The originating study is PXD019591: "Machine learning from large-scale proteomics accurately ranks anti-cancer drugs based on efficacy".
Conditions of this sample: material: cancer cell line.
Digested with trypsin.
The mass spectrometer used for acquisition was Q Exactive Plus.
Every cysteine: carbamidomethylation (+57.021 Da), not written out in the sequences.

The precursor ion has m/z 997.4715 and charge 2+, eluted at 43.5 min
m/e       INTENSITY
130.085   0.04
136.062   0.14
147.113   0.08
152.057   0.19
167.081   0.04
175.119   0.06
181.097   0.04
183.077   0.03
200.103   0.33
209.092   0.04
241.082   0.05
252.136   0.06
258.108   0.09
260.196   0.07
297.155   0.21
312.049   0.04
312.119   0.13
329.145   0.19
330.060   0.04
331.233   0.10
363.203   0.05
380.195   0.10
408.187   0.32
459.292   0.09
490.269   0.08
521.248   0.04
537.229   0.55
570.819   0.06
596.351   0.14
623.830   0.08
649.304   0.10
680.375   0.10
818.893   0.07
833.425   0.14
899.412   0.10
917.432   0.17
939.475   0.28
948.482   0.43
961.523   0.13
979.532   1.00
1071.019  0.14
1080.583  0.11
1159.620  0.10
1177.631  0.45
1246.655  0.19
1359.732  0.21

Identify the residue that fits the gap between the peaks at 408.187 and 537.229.
With a residue mass of 129.043, glutamate (E) matches the gap of 129.042.

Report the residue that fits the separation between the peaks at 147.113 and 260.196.
The spacing of 113.083 matches leucine or isoleucine (L/I), whose residue mass is 113.084.

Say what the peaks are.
{"147.113": "y1", "260.196": "y2", "331.233": "y3", "459.292": "y4", "596.351": "y5", "979.532": "y10", "490.269": "y10(2+)", "1080.583": "y11", "1177.631": "y12", "209.092": "b2", "408.187": "b4", "537.229": "b5", "130.085": "y1-17", "961.523": "y10-18", "1159.620": "y12-18", "1246.655": "y13-98", "623.830": "y13-98(2+)", "1359.732": "y14-98", "680.375": "y14-98(2+)", "917.432": "b9-98", "818.893": "b17-98(2+)", "181.097": "a2", "252.136": "a3", "380.195": "a4", "948.482": "precursor-98(2+)", "200.103": "AQ internal", "258.108": "QE internal", "297.155": "PAQ internal", "329.145": "AQE internal", "521.248": "PGGTAH internal"}

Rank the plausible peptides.
[Gln->pyro-Glu]-QPAQELS[Phospho]PTPGGTAHQALK
Reliability: 99%
Lower-ranked matches: none in contention

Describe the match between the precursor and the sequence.
Calculation gives m/z 997.4726, hence an error of -1.1 ppm.

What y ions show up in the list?
y1, y2, y3, y4, y5, y10, y11 and y12.

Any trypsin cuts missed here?
None.

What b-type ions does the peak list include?
b2, b4 and b5.